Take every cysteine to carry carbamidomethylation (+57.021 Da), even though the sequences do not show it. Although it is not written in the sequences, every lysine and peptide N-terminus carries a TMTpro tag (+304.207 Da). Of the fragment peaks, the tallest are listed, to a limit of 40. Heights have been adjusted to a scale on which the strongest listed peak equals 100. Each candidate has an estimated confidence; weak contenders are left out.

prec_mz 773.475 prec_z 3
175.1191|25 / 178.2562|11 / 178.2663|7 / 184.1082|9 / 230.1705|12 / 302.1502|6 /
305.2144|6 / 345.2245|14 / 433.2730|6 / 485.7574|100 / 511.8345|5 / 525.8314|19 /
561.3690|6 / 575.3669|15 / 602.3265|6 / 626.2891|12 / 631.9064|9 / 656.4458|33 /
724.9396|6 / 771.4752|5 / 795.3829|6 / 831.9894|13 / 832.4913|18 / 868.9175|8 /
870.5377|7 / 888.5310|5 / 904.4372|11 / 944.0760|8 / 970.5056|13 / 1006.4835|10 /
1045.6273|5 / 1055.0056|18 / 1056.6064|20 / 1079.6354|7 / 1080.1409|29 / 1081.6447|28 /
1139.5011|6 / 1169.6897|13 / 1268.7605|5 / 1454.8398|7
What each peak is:
mz,ion
175.1191,y1 +R
656.4458,y6
771.4752,y7 +D
870.5377,y8 +V
1056.6064,y10 +GE
1169.6897,y11 +L
1268.7605,y12 +V
433.2730,b1 +Q
525.8314,b4++ +KGQ
575.3669,b5++ +V
631.9064,b6++ +L
724.9396,b8++ +GE
831.9894,b10++ +VD
888.5310,b11++ +L
305.2144,intact tag
832.4913,b10++ iso1
Candidate peptides:
#1 QKGQVLGEVDLVGIVR | 0.99
Modifications: only the fixed ones
Elemental formula: C91[13C]14H182N24[15N]4O29
Theoretical neutral mass: 2317.3979 Da
Intensity explained: 37%
Cleavages seen: 9 of 15
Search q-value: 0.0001
Source protein: Surfeit locus protein 1 (Surf1, P09925)
Residues the ladder does not order: K2-Q4, G7-E8, V12-V15

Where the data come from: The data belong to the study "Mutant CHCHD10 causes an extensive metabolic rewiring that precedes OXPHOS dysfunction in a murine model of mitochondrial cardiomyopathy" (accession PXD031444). This sample is of Mus musculus origin. Recorded for this sample: material: heart. Digestion was done with trypsin. MS instrument: Orbitrap Fusion Lumos | fragmentation: HCD.